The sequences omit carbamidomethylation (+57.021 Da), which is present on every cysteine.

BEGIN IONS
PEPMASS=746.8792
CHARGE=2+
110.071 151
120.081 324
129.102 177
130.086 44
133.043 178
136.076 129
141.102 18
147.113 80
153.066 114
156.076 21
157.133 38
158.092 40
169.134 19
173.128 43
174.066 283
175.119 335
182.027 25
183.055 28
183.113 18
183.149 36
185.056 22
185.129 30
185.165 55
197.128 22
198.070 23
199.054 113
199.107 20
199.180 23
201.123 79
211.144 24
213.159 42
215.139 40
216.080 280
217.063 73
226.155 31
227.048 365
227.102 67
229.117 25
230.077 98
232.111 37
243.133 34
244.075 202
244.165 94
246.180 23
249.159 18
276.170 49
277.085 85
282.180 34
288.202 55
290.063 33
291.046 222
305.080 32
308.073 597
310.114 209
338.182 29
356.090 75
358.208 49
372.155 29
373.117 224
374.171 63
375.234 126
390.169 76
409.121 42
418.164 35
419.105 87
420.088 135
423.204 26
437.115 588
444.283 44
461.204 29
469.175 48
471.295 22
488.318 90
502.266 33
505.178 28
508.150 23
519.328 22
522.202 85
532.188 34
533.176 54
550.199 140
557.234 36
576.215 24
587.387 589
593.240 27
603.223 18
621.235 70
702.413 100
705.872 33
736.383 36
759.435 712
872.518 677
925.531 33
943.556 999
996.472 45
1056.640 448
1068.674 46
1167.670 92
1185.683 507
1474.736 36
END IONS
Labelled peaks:
- 133.043: a1
- 157.133: internal-LA-CO
- 158.092: y1-NH3
- 173.128: internal-LS-CO
- 175.119: y1
- 183.113: internal-LS-H2O
- 185.129: internal-LA
- 185.165: internal-VL-CO
- 201.123: internal-LS
- 213.159: internal-VL
- 215.139: internal-EL-CO
- 243.133: internal-EL
- 244.075: b2-CH4SO
- 277.085: internal-M[Oxidation]E
- 288.202: y2
- 290.063: b2-H2O
- 308.073: b2
- 358.208: y3-NH3
- 372.155: internal-M[Oxidation]EL-H2O
- 373.117: b3-CH4SO
- 375.234: y3
- 390.169: internal-M[Oxidation]EL
- 409.121: a3
- 419.105: b3-H2O
- 437.115: b3
- 461.204: internal-M[Oxidation]ELA
- 471.295: y4-NH3
- 488.318: y4
- 522.202: a4
- 532.188: b4-H2O
- 550.199: b4
- 557.234: b5-CH4SO
- 587.387: y5
- 593.240: a5
- 603.223: b5-H2O
- 621.235: b5
- 702.413: y6
- 759.435: y7
- 872.518: y8
- 943.556: y9
- 1056.640: y10
- 1167.670: y11-H2O
- 1185.683: y11
Leading candidate: CM[Oxidation]ELALGDVLSIR, 0.99
Modifications: oxidation on M2
Error: +0.9 ppm
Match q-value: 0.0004
Precursor neutral mass: 1491.744 Da
Residues whose order the peaks leave open: C1-M2

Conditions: Organisms in this study: Spodoptera frugiperda and Trichoplusia ni. Sample details: strain: Sf21; material: cells; extract: tryptic peptides, high pH reversed-phase prefractionated; method: MaxQuant Andromeda peak list, HCD FTMS. Digest: trypsin. Multiply charged fragments may be listed at their singly charged m/z, since the data were charge-deconvoluted.